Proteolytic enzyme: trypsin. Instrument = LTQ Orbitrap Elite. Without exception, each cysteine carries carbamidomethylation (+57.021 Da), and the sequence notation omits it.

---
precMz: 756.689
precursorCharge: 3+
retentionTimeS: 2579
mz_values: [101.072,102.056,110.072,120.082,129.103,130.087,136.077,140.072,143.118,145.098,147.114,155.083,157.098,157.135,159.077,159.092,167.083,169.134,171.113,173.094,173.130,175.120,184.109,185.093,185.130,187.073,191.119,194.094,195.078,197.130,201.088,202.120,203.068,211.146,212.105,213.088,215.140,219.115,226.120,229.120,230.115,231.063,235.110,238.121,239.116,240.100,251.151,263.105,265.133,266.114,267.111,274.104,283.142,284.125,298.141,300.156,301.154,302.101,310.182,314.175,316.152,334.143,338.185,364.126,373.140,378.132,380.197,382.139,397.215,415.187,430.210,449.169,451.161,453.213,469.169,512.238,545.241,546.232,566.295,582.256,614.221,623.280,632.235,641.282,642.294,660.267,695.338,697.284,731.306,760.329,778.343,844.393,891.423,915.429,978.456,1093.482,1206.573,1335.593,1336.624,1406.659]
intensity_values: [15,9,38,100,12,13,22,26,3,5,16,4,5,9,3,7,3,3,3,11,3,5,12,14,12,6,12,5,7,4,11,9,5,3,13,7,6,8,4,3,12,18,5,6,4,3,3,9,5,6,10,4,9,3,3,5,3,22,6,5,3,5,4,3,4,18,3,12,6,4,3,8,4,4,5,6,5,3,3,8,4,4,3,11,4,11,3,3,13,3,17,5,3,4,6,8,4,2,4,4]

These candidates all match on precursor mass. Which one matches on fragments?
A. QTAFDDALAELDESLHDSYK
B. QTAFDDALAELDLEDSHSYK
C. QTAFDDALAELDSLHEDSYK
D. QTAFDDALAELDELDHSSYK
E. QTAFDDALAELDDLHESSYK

C.

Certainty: almost certain, 99%
Fragment assignments:
m/z 120.082: F immonium
m/z 110.072: H immonium
m/z 136.077: Y immonium
m/z 302.101: DDA internal
m/z 231.063: DD internal
m/z 378.132: FDD internal
m/z 778.343: y6
m/z 147.114: y1
m/z 101.072: a1
m/z 731.306: b7-H2O
m/z 212.105: b2-H2O
m/z 130.087: y1-NH3
m/z 129.103: y1-H2O
m/z 191.119: AF-CO internal
m/z 382.139: HED internal
m/z 230.115: b2
m/z 185.130: AL internal
m/z 201.088: AE internal
m/z 660.267: b6-H2O
m/z 173.094: TA internal
m/z 641.282: y5
m/z 267.111: HE internal
m/z 157.135: AL-CO internal
m/z 263.105: FD internal
m/z 283.142: b3-H2O
m/z 202.120: a2
m/z 102.056: E immonium
m/z 449.169: AFDD internal
m/z 219.115: AF internal
m/z 1093.482: y9
m/z 213.088: b2-NH3
m/z 978.456: y8
m/z 310.182: y2
m/z 512.238: y4
m/z 187.073: DA internal
m/z 397.215: y3
m/z 145.098: TA-CO internal
m/z 235.110: FD-CO internal
m/z 334.143: AFD internal
m/z 300.156: DAL internal
m/z 844.393: b8-H2O
m/z 545.241: b5-H2O
m/z 314.175: LAE internal
m/z 203.068: DS internal
m/z 469.169: HEDS internal
m/z 239.116: HE-CO internal
m/z 155.083: TA-H2O internal
m/z 623.280: y5-H2O
m/z 1206.573: y10
m/z 1406.659: y12
m/z 338.185: SLH internal
m/z 915.429: b9-H2O
m/z 415.187: DDAL internal
m/z 453.213: DSLH internal
m/z 301.154: b3
m/z 284.125: b3-NH3
m/z 251.151: LH internal
m/z 891.423: y7
m/z 316.152: LDS internal
m/z 159.077: DA-CO internal
m/z 364.126: HED-H2O internal
m/z 430.210: b4-H2O
m/z 229.120: LD internal
m/z 380.197: LHE internal
m/z 298.141: LDS-H2O internal
m/z 760.329: y6-H2O
m/z 546.232: b5-NH3
m/z 1335.593: y11